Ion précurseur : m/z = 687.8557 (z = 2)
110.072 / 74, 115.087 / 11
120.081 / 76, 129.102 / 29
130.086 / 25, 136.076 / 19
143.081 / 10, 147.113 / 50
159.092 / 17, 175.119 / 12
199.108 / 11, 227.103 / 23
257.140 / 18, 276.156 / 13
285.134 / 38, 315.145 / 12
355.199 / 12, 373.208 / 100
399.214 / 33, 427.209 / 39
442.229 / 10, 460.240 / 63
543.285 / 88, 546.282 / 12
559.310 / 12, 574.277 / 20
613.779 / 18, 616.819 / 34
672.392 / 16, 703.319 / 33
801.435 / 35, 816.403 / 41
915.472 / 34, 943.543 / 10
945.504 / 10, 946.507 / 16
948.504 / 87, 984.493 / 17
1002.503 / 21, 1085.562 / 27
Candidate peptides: {"AAFHFELVSPEK": 0.99}
Calculated mass: 1373.6980 Da | Mass error: -0.8 ppm | Matched intensity: 91% | Bonds covered: 10 of 11 | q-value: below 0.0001 | Order taken from the database: none
Peaks accounted for:
* 147.11 = y1
* 276.16 = y2
* 373.21 = y3
* 460.24 = y4
* 559.31 = y5
* 672.39 = y6
* 801.44 = y7
* 948.50 = y8
* 1085.56 = y9
* 543.29 = y9++
* 616.82 = y10++
* 143.08 = b2
* 427.21 = b4
* 574.28 = b5
* 703.32 = b6
* 816.40 = b7
* 915.47 = b8
* 1002.50 = b9
* 129.10 = y1-H2O
* 130.09 = y1-NH3
* 355.20 = y3-H2O
* 442.23 = y4-H2O
* 984.49 = b9-H2O
* 115.09 = a2
* 399.21 = a4
* 546.28 = a5
* 199.11 = internal PE-CO
* 227.10 = internal PE
* 257.14 = internal FH-CO
* 285.13 = internal FH
* 110.07 = imm H
* 120.08 = imm F

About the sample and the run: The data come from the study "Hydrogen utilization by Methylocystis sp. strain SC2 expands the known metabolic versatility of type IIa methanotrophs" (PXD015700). Organism of origin: Methylocystis hydrogenophila. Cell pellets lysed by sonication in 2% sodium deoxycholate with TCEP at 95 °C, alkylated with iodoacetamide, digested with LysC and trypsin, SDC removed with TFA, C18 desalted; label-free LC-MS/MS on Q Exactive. The protein sample was treated with trypsin for digestion. For these measurements the instrument was Q Exactive.